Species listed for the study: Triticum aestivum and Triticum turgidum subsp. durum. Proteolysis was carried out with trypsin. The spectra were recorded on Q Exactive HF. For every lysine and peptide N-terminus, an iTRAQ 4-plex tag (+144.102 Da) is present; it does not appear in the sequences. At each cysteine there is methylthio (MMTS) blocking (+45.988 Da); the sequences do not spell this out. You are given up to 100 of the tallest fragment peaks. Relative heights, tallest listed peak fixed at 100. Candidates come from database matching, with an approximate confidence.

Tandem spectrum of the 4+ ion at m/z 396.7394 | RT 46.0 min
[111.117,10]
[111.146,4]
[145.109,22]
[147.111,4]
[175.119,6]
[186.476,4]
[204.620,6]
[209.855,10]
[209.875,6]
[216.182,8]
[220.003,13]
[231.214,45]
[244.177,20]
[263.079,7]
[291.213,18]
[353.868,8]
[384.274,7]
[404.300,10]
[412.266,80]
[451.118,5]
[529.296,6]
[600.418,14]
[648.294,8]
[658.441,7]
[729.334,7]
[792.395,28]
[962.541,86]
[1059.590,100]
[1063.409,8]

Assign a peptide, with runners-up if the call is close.
- VPALPGCRPVLK [0.99]

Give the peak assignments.
291.21 y1+ +K | 404.30 y2+ +L | 600.42 y4+ +PV | 962.54 y7+ +GCR | 1059.59 y8+ +P | 353.87 y8+++ | 244.18 b1+ +V | 412.27 b3+ +PA | 216.18 a1+ | 384.27 a3+ | 145.11 intact tag

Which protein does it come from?
Bifunctional inhibitor/plant lipid transfer protein/seed storage helical domain-containing protein (TRITD_3Bv1G032400, A0A9R1RXW4, Triticum turgidum), residues 44 to 55; number of other genes with the same peptide: 12.

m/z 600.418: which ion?
m/z 600.418 = y4+; the last 4 residues (PVLK), charge 1+.